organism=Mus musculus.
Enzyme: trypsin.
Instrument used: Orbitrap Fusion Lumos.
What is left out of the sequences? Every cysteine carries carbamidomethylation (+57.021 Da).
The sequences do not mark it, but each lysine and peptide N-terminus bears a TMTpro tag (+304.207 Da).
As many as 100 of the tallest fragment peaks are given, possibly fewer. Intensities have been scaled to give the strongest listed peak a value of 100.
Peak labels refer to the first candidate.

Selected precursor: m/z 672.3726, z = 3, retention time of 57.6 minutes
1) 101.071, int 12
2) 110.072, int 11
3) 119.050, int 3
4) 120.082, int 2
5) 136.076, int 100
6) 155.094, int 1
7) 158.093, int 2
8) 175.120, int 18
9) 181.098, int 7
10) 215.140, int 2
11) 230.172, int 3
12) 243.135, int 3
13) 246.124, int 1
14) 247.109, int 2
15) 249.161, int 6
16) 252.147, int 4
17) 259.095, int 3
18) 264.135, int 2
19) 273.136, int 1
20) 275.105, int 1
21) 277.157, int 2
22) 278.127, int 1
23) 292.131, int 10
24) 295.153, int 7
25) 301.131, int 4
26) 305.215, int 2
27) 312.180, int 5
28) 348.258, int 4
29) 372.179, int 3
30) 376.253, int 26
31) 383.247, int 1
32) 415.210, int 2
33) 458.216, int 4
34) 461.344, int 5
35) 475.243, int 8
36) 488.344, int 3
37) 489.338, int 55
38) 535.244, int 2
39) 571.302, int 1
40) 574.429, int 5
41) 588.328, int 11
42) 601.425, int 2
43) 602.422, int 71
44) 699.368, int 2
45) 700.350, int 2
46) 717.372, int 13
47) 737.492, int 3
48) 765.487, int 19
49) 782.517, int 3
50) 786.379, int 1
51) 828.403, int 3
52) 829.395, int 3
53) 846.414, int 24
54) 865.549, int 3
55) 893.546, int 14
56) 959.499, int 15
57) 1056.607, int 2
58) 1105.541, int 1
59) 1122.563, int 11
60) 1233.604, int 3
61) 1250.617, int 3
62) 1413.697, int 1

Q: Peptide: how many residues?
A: Its length is 13 residues.

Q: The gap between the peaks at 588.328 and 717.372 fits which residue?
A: The gap comes to 129.044. The residue that fits is glutamate (E), residue mass 129.043.

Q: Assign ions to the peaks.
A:
175.120  y1
312.180  y2
475.243  y3
588.328  y4
717.372  y5
846.414  y6
959.499  y7
1122.563  y8
1250.617  y9
1413.697  y10
376.253  b1
489.338  b2
602.422  b3
765.487  b4
893.546  b5
1056.607  b6
158.093  y1-NH3
295.153  y2-NH3
458.216  y3-NH3
571.302  y4-NH3
700.350  y5-NH3
828.403  y6-H2O
829.395  y6-NH3
1105.541  y8-NH3
1233.604  y9-NH3
348.258  a1
461.344  a2
574.429  a3
737.492  a4
865.549  a5
215.140  int(IE-CO)
243.135  int(IE)
249.161  int(IY-CO)
259.095  int(EE)
264.135  int(YQ-CO)
273.136  int(YH-CO)
277.157  int(IY)
292.131  int(YQ)
301.131  int(YH)
372.179  int(IEE)
535.244  int(YIEE)
101.071  Imm-Q
110.072  Imm-H
136.076  Imm-Y
305.215  intact tag

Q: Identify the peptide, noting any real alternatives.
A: AIIYQYIEEIYHR
Estimated confidence: 0.99

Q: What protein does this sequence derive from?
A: Squalene synthase (Fdft1, P53798), residues 336 to 348 (other genes whose proteins hold it: 1).

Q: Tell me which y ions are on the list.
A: y1, y2, y3, y4, y5, y6, y7, y8, y9 and y10.